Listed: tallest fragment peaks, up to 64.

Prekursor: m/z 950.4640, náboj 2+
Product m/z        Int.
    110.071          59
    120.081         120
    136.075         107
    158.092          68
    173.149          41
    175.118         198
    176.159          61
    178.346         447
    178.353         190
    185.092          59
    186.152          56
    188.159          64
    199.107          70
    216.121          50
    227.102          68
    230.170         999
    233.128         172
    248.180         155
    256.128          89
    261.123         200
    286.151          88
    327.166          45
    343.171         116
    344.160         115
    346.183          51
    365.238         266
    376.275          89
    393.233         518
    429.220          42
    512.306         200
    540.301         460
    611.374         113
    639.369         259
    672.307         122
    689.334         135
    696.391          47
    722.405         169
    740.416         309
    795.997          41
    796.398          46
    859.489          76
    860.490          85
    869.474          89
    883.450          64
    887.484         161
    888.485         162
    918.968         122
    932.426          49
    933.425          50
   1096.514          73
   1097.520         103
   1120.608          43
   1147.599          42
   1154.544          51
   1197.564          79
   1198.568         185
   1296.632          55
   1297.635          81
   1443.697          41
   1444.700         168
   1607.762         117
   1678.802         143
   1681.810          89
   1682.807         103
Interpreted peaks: Imm-F (120.08), Imm-Y (136.08), y1-NH3 (158.09), y1 (175.12), tag ion (230.17), y3 (346.18), a1 (365.24), b1 (393.23), y4-CH4SO (429.22), a2 (512.31), b2 (540.30), a3 (611.37), b3 (639.37), y11-NH3++ (672.31), y6-CH4SO (689.33), b4-H2O (722.41), b4 (740.42), a5 (859.49), b5-H2O (869.47), b5 (887.48), b5 M+1 (888.49), y9-CH4SO (1096.51), b7 (1147.60), y10-CH4SO (1197.56), y11-CH4SO (1296.63), y11-CH4SO M+1 (1297.64), y12-CH4SO (1443.70)
Sequence: (tmt)-YFVTFPYPYM(ox)NGR
Estimated confidence: very high
Runners-up: none close
Mods: a TMT 6/10/11-plex tag on the N-terminus and oxidation on M10
Formula: C89[13C]4H127N18[15N]O22S
Monoisotopic mass: 1898.9228 Da
Precursor mass error: -4.9 ppm
Explained intensity: 57%
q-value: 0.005

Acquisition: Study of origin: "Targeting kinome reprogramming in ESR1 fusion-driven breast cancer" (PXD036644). Organisms in this study: Homo sapiens and Mus musculus. Conditions of this sample: material: patient-derived xenograft tumor; clinical group: ER-positive breast cancer; fraction: 04. The proteins underwent trypsin digestion. Instrument: LTQ Orbitrap, HCD.